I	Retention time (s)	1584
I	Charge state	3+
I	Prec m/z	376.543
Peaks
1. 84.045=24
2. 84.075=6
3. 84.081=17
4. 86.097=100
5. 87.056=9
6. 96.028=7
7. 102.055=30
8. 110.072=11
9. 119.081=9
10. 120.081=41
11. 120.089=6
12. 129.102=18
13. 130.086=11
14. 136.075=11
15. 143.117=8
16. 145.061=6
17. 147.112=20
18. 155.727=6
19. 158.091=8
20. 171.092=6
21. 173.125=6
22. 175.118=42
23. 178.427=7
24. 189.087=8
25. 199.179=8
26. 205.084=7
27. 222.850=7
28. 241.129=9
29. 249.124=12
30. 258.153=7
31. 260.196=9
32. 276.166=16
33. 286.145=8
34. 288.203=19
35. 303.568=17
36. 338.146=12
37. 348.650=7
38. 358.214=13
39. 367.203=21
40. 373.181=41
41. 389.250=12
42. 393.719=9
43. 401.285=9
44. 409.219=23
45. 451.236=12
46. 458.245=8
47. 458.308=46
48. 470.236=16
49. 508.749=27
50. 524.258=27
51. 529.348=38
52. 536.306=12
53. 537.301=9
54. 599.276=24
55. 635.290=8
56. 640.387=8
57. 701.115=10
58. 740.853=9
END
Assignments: y1 at 175.118 | y2 at 288.203 | y3 at 401.285 | y4 at 458.308 | y5 at 529.348 | b2 at 258.153 | b3 at 373.181 | b4 at 470.236 | b5 at 599.276 | y1-NH3 at 158.091 | b2-NH3 at 241.129 | imm. E-H2O at 84.045 | imm. L/I at 86.097 | imm. E at 102.055
Best match: TRDPEAGLLR, secure, 99%
Modified residues: none | Elemental formula: C47H82N16O16 | Calculated monoisotopic mass: 1126.6095 Da | Share of listed intensity explained: 44% | Protein: Crumbs cell polarity complex component 2 (CRB2, F1N2V0) | Residues: 902-911 | Protein's organism: Bos taurus | Observed mass: 1126.607 Da | Residues whose order the peaks leave open: T1-R2

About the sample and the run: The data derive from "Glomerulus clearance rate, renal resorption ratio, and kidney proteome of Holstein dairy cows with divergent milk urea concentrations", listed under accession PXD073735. Source species: Bos taurus. The sample: strain: German Holstein; material: kidney cortex and medulla; medium: total mixed ration, 15% crude protein. Proteins were proteolysed with trypsin. Measured on Q Exactive HF.